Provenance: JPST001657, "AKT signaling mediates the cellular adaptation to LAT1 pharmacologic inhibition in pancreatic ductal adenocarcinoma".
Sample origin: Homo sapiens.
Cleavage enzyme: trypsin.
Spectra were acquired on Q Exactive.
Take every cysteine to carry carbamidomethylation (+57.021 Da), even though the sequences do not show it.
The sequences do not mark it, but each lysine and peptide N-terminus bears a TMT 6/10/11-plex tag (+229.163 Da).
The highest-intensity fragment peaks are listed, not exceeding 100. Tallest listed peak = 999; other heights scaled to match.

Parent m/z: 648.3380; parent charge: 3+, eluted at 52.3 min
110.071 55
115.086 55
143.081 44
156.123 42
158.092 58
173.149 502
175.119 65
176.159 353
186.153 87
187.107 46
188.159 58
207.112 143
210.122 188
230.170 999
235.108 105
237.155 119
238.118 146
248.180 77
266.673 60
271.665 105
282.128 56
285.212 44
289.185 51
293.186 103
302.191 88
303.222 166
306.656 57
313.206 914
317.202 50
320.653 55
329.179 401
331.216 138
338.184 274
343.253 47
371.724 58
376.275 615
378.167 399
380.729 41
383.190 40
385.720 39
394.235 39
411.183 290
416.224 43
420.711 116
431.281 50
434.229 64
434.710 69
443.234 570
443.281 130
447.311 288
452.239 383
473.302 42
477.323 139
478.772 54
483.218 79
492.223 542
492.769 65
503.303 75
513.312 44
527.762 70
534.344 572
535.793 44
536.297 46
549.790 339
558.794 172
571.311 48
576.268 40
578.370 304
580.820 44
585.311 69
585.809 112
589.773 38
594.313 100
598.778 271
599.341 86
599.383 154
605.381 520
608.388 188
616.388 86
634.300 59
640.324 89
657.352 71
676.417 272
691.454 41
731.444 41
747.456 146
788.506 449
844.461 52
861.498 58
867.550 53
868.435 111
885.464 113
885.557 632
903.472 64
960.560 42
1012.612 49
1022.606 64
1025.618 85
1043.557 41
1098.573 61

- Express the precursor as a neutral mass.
  1941.992 Da, calculated as (m/z − 1.00728) × 3.

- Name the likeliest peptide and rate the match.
  SRS(+79.97)DIDVNAAASAK
Confidence: very high, 99%

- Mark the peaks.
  [(230.170, "whole tag"), (237.155, "b2++"), (271.665, "b3-H3PO4++"), (317.202, "b1"), (320.653, "b3++"), (329.179, "b4-H3PO4++"), (376.275, "y1"), (378.167, "b4++"), (385.720, "b5-H3PO4++"), (434.710, "b5++"), (443.234, "b6-H3PO4++"), (447.311, "y2"), (473.302, "b2"), (483.218, "b6-H2O++"), (492.223, "b6++"), (492.769, "b7-H3PO4++"), (534.344, "y3"), (549.790, "b8-H3PO4++"), (585.311, "b9-H3PO4++"), (589.773, "b8-H2O++"), (598.778, "b8++"), (605.381, "y4"), (634.300, "b9++"), (657.352, "b4-H3PO4"), (676.417, "y5"), (747.456, "y6"), (861.498, "y7"), (885.464, "b6-H3PO4"), (960.560, "y8"), (1098.573, "b8-H3PO4")]

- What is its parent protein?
  CLIP-associating protein 1 (CLASP1, Q7Z460), residues 598 to 611.

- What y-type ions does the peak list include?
  y1, y2, y3, y4, y5, y6, y7 and y8.